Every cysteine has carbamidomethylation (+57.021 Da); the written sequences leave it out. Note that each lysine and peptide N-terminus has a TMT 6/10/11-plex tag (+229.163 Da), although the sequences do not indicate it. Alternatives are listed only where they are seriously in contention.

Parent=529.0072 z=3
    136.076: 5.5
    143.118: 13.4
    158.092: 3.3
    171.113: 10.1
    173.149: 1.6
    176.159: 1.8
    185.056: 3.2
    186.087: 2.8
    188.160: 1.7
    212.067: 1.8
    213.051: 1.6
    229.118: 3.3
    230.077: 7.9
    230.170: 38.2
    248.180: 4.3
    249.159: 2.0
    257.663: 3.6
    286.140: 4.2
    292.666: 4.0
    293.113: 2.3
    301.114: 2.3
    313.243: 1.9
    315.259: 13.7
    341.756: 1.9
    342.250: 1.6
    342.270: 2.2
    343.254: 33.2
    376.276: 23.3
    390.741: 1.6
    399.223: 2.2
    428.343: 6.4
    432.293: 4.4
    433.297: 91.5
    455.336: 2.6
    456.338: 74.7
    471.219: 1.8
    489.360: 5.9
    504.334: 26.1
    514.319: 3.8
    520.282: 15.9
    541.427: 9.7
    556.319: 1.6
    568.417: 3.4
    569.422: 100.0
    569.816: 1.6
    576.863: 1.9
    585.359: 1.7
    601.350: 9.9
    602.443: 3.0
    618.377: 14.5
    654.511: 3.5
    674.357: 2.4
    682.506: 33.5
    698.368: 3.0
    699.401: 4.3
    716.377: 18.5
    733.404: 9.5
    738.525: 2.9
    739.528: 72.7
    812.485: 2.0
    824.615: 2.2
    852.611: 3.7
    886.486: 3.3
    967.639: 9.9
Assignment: ILLLGLDNAGK
Assignment confidence: fair
Not ruled out: ILILGLDNAGK, speculative
The I/L forms fit the peaks equally well.
Observed mass: 1584.000 Da
Assignments (first sequence): y1 +K = 376.276; y2 +G = 433.297; y3 +A = 504.334; y4 +N = 618.377; y5 +D = 733.404; b1 +I = 343.254; b2 +L = 456.338; b3 +L = 569.422; b4 +L = 682.506; b5 +G = 739.528; b6 +L = 852.611; b7 +D = 967.639; y4-NH3 = 601.350; y5-NH3 = 716.377; y7-NH3 = 886.486; a1 = 315.259; a2 = 428.343; a3 = 541.427; a4 = 654.511; a6 = 824.615; int(LG-CO) = 143.118; int(NA-CO) = 158.092; int(LG) = 171.113; int(NA) = 186.087; int(LD) = 229.118; int(DN) = 230.077; int(GLD) = 286.140; int(DNA) = 301.114; int(LGLD) = 399.223; intact tag = 230.170

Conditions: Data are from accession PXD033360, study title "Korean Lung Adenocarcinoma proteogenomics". The sample was obtained from Homo sapiens. Recorded for this sample: material: lung tissue; clinical group: never-smoker lung adenocarcinoma without EGFR or ALK alteration; extract: tryptic peptides, high-pH reversed-phase fraction, global proteome; fraction: 7. Enzyme: trypsin. MS2 spectra: HCD, acquired on Q Exactive.